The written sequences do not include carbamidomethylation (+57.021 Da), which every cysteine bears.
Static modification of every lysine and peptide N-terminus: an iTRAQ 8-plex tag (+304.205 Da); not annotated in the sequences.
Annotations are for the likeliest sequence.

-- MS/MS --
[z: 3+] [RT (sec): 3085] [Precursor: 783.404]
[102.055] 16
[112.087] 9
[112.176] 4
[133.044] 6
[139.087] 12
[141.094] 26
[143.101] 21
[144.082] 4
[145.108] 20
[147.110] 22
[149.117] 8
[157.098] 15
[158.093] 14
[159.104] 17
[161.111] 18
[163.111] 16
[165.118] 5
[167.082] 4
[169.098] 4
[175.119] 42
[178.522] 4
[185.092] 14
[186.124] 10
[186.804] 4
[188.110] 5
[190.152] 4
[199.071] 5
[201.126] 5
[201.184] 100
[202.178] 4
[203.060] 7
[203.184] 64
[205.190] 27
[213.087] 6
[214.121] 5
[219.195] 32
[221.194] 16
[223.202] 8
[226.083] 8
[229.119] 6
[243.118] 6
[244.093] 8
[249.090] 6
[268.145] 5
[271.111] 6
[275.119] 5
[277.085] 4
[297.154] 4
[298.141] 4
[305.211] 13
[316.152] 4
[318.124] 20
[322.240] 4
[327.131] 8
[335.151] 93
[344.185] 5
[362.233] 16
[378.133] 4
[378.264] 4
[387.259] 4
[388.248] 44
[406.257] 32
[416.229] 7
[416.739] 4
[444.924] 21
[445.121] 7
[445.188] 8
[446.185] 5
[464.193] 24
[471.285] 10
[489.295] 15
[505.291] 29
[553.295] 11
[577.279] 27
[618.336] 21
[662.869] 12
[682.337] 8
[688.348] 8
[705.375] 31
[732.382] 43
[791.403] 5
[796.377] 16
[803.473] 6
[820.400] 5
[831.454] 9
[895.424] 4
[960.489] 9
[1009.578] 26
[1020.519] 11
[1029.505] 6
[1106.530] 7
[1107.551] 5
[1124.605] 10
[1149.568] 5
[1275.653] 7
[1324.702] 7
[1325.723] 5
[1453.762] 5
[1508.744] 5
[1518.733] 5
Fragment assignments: y2 at 335.15, b4-64 at 732.38, y1 at 175.12, b1 at 406.26, y5^2+ at 505.29, y4 at 577.28, y5 at 1009.58, y3 at 464.19, b3-64 at 618.34, y2-17 at 318.12, imm E at 102.06, b4 at 796.38, b2-64 at 489.30, y1-17 at 158.09, whole tag at 305.21, y8^2+ at 662.87, b2 at 553.30, y6 at 1124.61, b5-64 at 831.45, b6-64 at 960.49, imm R-17 at 112.09, b3 at 682.34, int. ESLD at 445.19, y8 at 1324.70, b9-64 at 1275.65, imm C(cam) at 133.04, y3-18 at 446.19, y8 M+1 at 1325.72, y9 at 1453.76, int. VES-18 at 298.14, a1 at 378.26, int. VES at 316.15
Best candidate: TM(+15.99)ENVESLDKLECR, probability 99%
Modified residues: oxidation on M2 | Monoisotopic mass: 2347.1973 Da | Matched intensity: 41% | Backbone bonds with an ion: 12 of 13 | Order not fixed by the main ion series: S7-L8

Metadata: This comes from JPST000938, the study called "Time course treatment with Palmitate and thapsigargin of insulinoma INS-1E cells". The sample derives from Rattus rattus. Proteins digested, iTRAQ 8-plex labelled, pooled, fractionated by liquid chromatography (fractions each run separately), analysed by LC-MS/MS on LTQ Orbitrap Velos. Conditions of this sample: material: INS-1E insulinoma cells; strain: INS-1E. Protein digestion was performed with trypsin. The instrument was LTQ Orbitrap Velos, and the fragmentation method was HCD.